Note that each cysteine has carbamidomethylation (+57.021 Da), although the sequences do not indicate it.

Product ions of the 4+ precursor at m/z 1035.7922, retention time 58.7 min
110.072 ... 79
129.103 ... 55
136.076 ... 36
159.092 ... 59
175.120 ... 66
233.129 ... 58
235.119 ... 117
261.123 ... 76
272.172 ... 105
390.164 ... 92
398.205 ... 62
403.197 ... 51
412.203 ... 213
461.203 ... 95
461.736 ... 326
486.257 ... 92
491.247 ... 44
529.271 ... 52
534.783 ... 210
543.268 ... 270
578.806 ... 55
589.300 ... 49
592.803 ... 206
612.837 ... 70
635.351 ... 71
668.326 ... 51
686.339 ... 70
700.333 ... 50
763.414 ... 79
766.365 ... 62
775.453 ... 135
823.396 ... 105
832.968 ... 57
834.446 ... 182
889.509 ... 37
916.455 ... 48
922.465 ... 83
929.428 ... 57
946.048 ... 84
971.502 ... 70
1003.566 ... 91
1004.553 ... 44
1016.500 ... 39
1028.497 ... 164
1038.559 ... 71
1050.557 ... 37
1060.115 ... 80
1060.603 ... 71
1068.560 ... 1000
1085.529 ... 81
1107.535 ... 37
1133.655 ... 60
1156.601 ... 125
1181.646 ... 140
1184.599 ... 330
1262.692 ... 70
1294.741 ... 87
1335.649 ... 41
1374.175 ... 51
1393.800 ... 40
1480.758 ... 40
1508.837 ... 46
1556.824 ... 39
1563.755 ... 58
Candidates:
1) RGNWATHVYVPYEAKEEFLDLLDVLLPHAQTYVPR, 90%
Modifications: none
Chemical formula: C193H287N49O53
Precursor neutral mass: 4139.140 Da
Annotation: 110.07 = immonium H, 136.08 = immonium Y, 159.09 = immonium W, 175.12 = y1, 233.13 = internal PY-CO, 235.12 = internal PH, 261.12 = internal PY, 272.17 = y2, 390.16 = internal PYE, 403.20 = b7-H2O(2+), 412.20 = b7(2+), 461.20 = internal PYEA, 461.74 = b8(2+), 486.26 = y8(2+), 534.78 = y9(2+), 543.27 = b9(2+), 589.30 = internal PYEAK, 592.80 = b10(2+), 635.35 = y5, 668.33 = b6-H2O, 686.34 = b6, 763.41 = y6, 823.40 = b7, 834.45 = y7, 916.46 = b23(3+), 922.47 = b8, 971.50 = y8, 1050.56 = y9-H2O, 1068.56 = y9, 1085.53 = b9, 1156.60 = a10, 1181.65 = y10, 1184.60 = b10, 1374.18 = b23(2+), 1393.80 = y12, 1508.84 = y13

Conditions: Sample: Homo sapiens. The fragments were produced by HCD.